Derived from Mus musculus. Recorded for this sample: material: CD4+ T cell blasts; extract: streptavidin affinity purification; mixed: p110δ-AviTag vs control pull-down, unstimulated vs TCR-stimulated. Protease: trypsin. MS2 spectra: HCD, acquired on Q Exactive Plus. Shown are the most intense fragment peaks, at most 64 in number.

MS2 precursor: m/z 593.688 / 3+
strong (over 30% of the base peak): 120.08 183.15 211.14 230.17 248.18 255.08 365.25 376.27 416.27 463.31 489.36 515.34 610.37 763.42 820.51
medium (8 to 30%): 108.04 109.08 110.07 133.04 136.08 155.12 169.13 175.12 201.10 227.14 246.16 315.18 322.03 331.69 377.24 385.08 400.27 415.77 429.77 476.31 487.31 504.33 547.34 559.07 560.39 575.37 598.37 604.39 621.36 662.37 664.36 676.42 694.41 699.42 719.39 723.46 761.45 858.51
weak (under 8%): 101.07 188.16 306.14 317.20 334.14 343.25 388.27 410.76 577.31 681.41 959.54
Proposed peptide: (tmt)-SVVM(ox)TPVPLFSK(tmt) (99%)
Modified residues: a TMT 6/10/11-plex tag on the N-terminus, oxidation on M4 and a TMT 6/10/11-plex tag on K12
Calculated monoisotopic mass: 1778.0418 Da
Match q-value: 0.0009
Source protein: Cyclin-G-associated kinase (Gak, Q99KY4)
Position in protein: 577-588
Precursor neutral mass: 1778.042 Da
Residues the ladder does not order: P6-V7
Interpreted peaks:
imm(F): 120.08
tag ion: 230.17
b1: 317.20
y1: 376.27
a2: 388.27
y5++: 410.76
b2: 416.27
y2: 463.31
b3: 515.34
b4-CH4SO: 598.37
y3: 610.37
b4: 662.37
b5-CH4SO: 699.42
y4: 723.46
b5: 763.42
y5: 820.51
b7: 959.54